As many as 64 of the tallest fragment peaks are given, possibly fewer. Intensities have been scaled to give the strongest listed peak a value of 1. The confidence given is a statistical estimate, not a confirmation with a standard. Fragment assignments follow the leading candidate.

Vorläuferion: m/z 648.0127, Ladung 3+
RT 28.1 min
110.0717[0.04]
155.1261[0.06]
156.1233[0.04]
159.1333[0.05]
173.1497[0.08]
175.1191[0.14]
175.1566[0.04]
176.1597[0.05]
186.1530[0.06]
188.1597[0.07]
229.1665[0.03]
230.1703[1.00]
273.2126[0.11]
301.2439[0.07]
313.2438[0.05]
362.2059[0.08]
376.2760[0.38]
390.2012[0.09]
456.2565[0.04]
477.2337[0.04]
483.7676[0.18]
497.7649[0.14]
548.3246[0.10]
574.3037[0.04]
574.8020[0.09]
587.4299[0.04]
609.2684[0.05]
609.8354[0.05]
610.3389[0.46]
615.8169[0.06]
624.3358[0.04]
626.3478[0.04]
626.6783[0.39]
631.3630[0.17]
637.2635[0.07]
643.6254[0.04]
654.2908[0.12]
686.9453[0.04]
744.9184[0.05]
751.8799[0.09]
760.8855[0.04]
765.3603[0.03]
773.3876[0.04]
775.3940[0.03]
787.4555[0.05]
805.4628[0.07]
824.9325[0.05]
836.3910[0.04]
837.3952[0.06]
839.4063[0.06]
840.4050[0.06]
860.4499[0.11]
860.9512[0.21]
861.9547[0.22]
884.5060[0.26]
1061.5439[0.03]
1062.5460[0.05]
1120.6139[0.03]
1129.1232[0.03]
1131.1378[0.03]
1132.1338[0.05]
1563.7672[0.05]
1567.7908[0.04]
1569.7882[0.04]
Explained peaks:
| m/z | ion |
|---|---|
| 230.1703 | whole tag |
| 626.6783 | precursor-CH4SO^3+ |
| 376.2760 | y(1) |
| 884.5060 | y(7)-CH4SO |
| 631.3630 | y(4)-CH4SO |
| 497.7649 | b(4)^2+ |
| 548.3246 | y(3) |
| 390.2012 | b(1) |
| 574.8020 | b(6)^2+ |
| 362.2059 | a(1) |
| 637.2635 | b(3) |
| 615.8169 | b(7)-NH3^2+ |
| 609.2684 | a(3) |
| 787.4555 | y(6)-CH4SO |
| 624.3358 | b(7)^2+ |
| 477.2337 | b(2) |
Ranking:
1. [+229.1629]-C[+57.0215]SC[+57.0215]K[+229.1629]PGVM[+15.9949]GDK[+229.1629] (near certain)
Modified residues: a TMT 6/10/11-plex tag on the N-terminus, carbamidomethylation on C1, carbamidomethylation on C3, a TMT 6/10/11-plex tag on K4, oxidation on M8 and a TMT 6/10/11-plex tag on K11; Monoisotopic mass: 1941.0091 Da; Error: +3.7 ppm; Matched intensity: 47%; Bond coverage: 8 of 10; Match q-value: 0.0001; Protein match: Laminin subunit gamma-1 (Lamc1, P02468); Taxon: Mus musculus; Order taken from the database: P5-G6, G9-D10

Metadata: This one is from Mus musculus. Experimental condition: material: skeletal muscle. enzyme=trypsin. The peptides were measured on Q Exactive HF.